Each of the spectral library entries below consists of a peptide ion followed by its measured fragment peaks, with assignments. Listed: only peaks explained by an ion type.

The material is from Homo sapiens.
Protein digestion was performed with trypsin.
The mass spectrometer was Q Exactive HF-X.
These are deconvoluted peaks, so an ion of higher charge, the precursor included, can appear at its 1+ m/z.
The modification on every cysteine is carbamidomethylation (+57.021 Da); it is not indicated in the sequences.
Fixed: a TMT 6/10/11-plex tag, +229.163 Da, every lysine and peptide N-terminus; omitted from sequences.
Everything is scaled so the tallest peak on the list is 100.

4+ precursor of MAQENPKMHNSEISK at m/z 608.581
102.055	7	imm. E
110.071	29	imm. H
230.171	100	tag ion
361.211	8	b1
376.276	28	y1
432.249	15	b2
463.309	46	y2
560.308	19	b3
576.393	24	y3
689.351	16	b4
792.470	17	y5
803.394	17	b5
906.515	9	y6
1229.712	11	a7
1240.682	12	b7-NH3
1257.705	48	b7
1360.750	8	a8
1388.747	35	b8
1639.849	10	b10
1726.879	7	b11
Reliability: almost certain

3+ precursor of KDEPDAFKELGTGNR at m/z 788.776
112.087	6	imm. R-NH3
158.093	5	y1-NH3
175.119	29	y1
230.171	59	tag ion
346.184	5	y3
504.253	9	y5
559.434	5	a1
587.429	11	b1
617.338	20	y6
702.457	68	b2
803.504	13	a3
831.499	27	b3
1043.580	68	b5
1103.638	5	y8
1114.617	8	b6
1250.707	6	y9
1304.726	5	y10-NH3
1321.745	100	y10
1533.827	38	y12
1618.945	6	b8
1662.869	22	y13
1719.993	8	a9
1747.988	14	b9
1777.902	9	y14
1861.073	8	b10
1918.092	8	b11
Reliability: almost certain

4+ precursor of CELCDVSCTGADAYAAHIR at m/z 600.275
102.055	10	imm. E
110.072	46	imm. H
133.043	34	imm. C(cam)
136.076	23	imm. Y
159.077	12	internal TG
169.098	8	internal VS-H2O
175.120	27	y1
187.108	16	internal VS
209.104	5	internal AH
230.060	7	internal SC-H2O
230.114	5	internal TGA
230.171	55	tag ion
244.094	8	internal GAD
248.071	14	internal SC
258.110	11	internal ADA
276.066	18	internal CD
280.141	7	internal AAH
288.204	11	y2
345.140	8	internal TGAD
362.207	5	a1
390.202	23	b1
408.237	6	y3-NH3
425.263	14	y3
491.250	11	a2
496.301	22	y4
519.245	100	b2
567.338	37	y5
604.335	11	a3
632.330	53	b3
730.402	29	y6
792.363	8	b4
801.440	35	y7
907.388	75	b5
916.467	25	y8
987.504	8	y9
1044.521	15	y10
1145.574	21	y11
Reliability: almost certain

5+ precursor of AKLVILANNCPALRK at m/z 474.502
133.043	4	imm. C(cam)
141.103	1	internal PA-CO
169.098	1	internal PA
186.088	1	internal AN
229.094	2	internal NN
230.171	14	tag ion
376.277	9	y1
515.351	2	y2-NH3
628.435	2	y3-NH3
630.472	3	a2
658.467	12	b2
699.473	2	y4-NH3
716.500	4	y4
743.556	18	a3
771.551	44	b3
796.526	8	y5-NH3
813.553	30	y5
842.625	27	a4
870.620	100	b4
955.709	10	a5
956.558	2	y6-NH3
973.584	11	y6
983.704	62	b5
1068.794	3	a6
1070.599	3	y7-NH3
1087.627	13	y7
1096.789	21	b6
1167.827	5	b7
1184.644	7	y8-NH3
1201.670	20	y8
1255.682	11	y9-NH3
1272.707	17	y9
1281.872	2	b8
1368.765	4	y10-NH3
1385.794	3	y10
Reliability: almost certain